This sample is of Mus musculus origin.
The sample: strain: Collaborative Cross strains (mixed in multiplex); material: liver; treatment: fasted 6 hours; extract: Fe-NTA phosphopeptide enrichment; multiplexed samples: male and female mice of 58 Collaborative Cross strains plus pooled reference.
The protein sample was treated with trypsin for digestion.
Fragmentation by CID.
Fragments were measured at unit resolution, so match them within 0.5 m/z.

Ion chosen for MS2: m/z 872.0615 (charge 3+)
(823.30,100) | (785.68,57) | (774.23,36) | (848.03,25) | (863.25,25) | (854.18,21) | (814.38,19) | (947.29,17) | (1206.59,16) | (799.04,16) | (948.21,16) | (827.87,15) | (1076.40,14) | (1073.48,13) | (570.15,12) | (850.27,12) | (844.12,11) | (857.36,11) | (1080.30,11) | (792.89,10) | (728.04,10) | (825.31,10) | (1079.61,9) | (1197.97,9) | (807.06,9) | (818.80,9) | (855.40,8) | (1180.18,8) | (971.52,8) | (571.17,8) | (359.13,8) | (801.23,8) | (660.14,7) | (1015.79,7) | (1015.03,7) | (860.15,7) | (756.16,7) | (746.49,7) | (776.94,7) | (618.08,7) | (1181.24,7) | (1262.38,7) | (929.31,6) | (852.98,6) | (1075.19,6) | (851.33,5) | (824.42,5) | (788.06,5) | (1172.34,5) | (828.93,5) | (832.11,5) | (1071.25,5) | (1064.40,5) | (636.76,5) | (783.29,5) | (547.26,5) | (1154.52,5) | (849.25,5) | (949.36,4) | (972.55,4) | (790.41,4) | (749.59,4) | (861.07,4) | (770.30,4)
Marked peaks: y3 = 359.13, y8 = 947.29, b11-98^2 = 728.04, b16-98^2 = 1015.03, b17-98^2 = 1079.61, y13^2 or b12-98^2 = 785.68
Peptide call: [TMT6plex]-TSLEQC[Carbamidomethyl]PARLS[Phospho]DSENEEPSR
Estimated probability: 0.80
Runners-up: [TMT6plex]-TSLEQC[Carbamidomethyl]PARLSDS[Phospho]ENEEPSR (0.10); [TMT6plex]-TS[Phospho]LEQC[Carbamidomethyl]PARLSDSENEEPSR (0.05)
These differ only in where the modification sits.
Precursor neutral mass: 2613.163 Da